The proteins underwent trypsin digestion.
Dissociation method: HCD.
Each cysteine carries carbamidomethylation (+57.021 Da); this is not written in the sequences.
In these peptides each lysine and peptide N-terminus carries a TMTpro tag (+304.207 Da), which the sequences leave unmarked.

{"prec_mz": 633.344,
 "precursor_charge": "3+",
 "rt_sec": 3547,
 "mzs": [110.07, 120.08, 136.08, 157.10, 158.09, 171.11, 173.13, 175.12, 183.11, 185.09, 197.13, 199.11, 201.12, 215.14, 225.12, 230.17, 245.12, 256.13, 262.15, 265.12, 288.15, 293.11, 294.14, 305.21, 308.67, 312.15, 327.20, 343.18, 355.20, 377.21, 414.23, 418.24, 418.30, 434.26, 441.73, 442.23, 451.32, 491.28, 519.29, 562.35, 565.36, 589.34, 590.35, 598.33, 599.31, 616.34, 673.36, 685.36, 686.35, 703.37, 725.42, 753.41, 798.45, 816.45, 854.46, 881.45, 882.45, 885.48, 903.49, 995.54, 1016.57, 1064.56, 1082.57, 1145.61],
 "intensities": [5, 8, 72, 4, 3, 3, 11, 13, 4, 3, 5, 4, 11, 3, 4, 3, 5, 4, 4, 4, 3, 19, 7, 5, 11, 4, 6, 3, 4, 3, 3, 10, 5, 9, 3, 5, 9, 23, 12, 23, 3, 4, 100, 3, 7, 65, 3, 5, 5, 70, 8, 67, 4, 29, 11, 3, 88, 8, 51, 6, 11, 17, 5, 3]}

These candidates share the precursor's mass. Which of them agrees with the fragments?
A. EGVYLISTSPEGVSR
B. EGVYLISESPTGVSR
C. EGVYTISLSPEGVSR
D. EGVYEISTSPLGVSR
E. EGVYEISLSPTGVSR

Answer E: EGVYEISLSPTGVSR. The counts of b and y ions that match are 8 for A, 12 for B, 9 for C, 14 for D and 18 for E.

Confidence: high
Labelled peaks: [(136.08, "imm(Y)"), (157.10, "int(GV)"), (158.09, "y1-NH3"), (171.11, "int(PT-CO)"), (173.13, "int(IS-CO)"), (175.12, "y1"), (183.11, "int(IS-H2O)"), (185.09, "int(SP)"), (199.11, "int(PT)"), (201.12, "int(IS)"), (245.12, "y2-NH3"), (256.13, "int(PTG)"), (262.15, "y2"), (265.12, "int(YE-CO)"), (288.15, "int(SLS)"), (293.11, "int(YE)"), (305.21, "whole tag"), (308.67, "y6^2"), (343.18, "y7-H2O^2"), (355.20, "int(PTGV)"), (418.24, "y4"), (434.26, "b1"), (442.23, "int(PTGVS)"), (491.28, "b2"), (519.29, "y5"), (562.35, "a3"), (590.35, "b3"), (598.33, "y6-H2O"), (599.31, "y6-NH3"), (616.34, "y6"), (685.36, "y7-H2O"), (686.35, "y7-NH3"), (703.37, "y7"), (725.42, "a4"), (753.41, "b4"), (798.45, "y8-H2O"), (816.45, "y8"), (854.46, "a5"), (882.45, "b5"), (885.48, "y9-H2O"), (903.49, "y9"), (995.54, "b6"), (1016.57, "y10"), (1064.56, "b7-H2O"), (1082.57, "b7"), (1145.61, "y11")]